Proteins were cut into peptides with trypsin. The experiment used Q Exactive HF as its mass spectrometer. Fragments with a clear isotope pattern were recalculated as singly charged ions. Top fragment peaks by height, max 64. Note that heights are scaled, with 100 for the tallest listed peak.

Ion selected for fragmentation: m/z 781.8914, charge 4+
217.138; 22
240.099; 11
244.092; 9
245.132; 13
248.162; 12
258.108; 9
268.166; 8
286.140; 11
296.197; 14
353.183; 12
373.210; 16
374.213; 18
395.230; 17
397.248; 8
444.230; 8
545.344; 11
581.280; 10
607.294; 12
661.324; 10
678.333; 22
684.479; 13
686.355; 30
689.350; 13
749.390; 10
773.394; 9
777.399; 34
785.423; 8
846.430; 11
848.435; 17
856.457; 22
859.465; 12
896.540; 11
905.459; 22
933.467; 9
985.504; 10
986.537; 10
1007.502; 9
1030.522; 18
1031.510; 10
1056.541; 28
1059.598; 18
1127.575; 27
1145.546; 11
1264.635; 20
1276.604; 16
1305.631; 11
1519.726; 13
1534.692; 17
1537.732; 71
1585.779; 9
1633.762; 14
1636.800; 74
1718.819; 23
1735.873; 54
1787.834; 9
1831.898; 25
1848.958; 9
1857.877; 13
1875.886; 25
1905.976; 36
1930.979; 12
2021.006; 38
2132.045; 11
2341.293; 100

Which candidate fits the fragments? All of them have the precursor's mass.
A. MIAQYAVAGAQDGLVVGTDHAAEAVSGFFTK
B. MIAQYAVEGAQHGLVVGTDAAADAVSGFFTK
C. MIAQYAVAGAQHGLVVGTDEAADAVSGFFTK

Candidate A, MIAQYAVAGAQDGLVVGTDHAAEAVSGFFTK. b and y ions with a match: 23 for A, 10 for B and 13 for C.

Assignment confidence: high
Annotation:
- y2 +TK, 248.162
- y3 +F, 395.230
- y6 +SGF, 686.355
- y7 +V, 785.423
- y8 +A, 856.457
- y9 +E, 985.504
- y10 +A, 1056.541
- y11 +A, 1127.575
- y12 +H, 1264.635
- y15 +GTD, 1537.732
- y16 +V, 1636.800
- y17 +V, 1735.873
- y18 +L, 1848.958
- y19 +G, 1905.976
- y20 +D, 2021.006
- b2 +MI, 245.132
- b4 +AQ, 444.230
- b5 +Y, 607.294
- b6 +A, 678.333
- b7 +V, 777.399
- b8 +A, 848.435
- b9 +G, 905.459
- b13, 1276.604
- y15-H2O, 1519.726
- y21-NH3, 2132.045
- a2, 217.138
- int QD, 244.092
- int DGL, 286.140